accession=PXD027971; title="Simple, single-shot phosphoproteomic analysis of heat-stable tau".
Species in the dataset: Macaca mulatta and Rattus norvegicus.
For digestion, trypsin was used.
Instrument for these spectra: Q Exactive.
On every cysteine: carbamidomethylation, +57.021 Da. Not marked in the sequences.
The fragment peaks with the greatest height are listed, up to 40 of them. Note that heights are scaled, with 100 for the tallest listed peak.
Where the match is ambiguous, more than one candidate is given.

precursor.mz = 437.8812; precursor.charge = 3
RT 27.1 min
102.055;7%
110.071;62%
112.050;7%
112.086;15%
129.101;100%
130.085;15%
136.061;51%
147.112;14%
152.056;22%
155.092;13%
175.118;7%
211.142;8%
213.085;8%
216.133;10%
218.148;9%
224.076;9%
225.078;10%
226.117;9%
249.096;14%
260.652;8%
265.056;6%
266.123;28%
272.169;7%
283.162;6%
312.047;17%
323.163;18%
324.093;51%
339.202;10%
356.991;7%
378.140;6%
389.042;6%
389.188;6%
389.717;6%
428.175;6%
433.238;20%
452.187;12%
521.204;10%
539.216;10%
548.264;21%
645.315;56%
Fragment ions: [(147.11, "y1"), (218.15, "y2"), (433.24, "y4"), (548.26, "y5"), (645.32, "y6"), (323.16, "y6(2+)"), (266.12, "b2"), (452.19, "b4"), (539.22, "b5"), (129.10, "y1-18"), (130.09, "y1-17"), (249.10, "b2-17"), (521.20, "b5-18"), (213.09, "internal PD"), (216.13, "internal SK"), (428.18, "internal PDSQ"), (102.06, "Imm-E"), (110.07, "Imm-H")]
Interpretation: HQGESKPDSQAK
Estimated probability: 99%
Mods: none; Calculated mass: 1310.6215 Da; Precursor mass error: +0.2 ppm; Explained intensity: 59%; Backbone bonds with an ion: 8 of 11; Source protein: Transcription elongation factor A like 3 (Tceal6, M0RBL8); Position in protein: 76-87; Protein's organism: Rattus norvegicus; Order not shown by the fragments: H1-Q2, G3-E4, S9-Q10